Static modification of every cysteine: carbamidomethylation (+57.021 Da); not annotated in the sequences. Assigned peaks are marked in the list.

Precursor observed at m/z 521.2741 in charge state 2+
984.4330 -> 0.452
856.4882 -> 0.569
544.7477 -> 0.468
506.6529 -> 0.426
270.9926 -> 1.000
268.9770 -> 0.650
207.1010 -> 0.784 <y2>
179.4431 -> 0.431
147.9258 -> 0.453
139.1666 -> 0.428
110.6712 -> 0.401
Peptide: RSM[Oxidation]STKKST, 60%

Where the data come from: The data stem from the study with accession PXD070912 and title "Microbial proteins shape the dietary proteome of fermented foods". For digestion, trypsin was used. Spectra were acquired by HCD fragmentation; the instrument was Orbitrap Exploris 480.